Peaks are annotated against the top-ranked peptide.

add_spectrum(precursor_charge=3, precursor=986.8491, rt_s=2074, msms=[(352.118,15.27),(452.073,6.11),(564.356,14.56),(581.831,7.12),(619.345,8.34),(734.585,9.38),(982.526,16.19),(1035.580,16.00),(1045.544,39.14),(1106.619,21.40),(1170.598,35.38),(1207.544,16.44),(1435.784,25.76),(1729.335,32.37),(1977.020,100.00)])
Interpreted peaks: y4 = 564.36, b5 = 619.35, b8 = 982.53, y8 = 1035.58, y18^2 = 1045.54, y9 = 1106.62, y20^2 = 1170.60, y12 = 1435.78, y17 = 1977.02
Suggested sequence: KFETLSYLPDLTDSELAKEVDYLIR, probability 0.90
PTMs: none | Molecular formula: C135H212N30O44 | Theoretical neutral mass: 2957.5274 Da | Mass error: -0.6 ppm | Measured neutral mass: 2957.525 Da | Stretches of unproven order: K1-L5, S6-Y7, P9-D13, S14-L16, K18-D21, Y22-R25

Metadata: This one is from Arabidopsis thaliana. In vivo substrate trapping of the chloroplast chaperone CLPC1 in Arabidopsis thaliana. Rosette leaf extracts from plants expressing STREPII-tagged CLPC1 wild type or a Walker B trap mutant were affinity purified and analysed by gel-slice LC-MS/MS to find enriched interactors. Conditions of this sample: material: rosette leaf, StrepTactin affinity eluate. Cleavage enzyme: trypsin. Mass spectrometer: Q Exactive.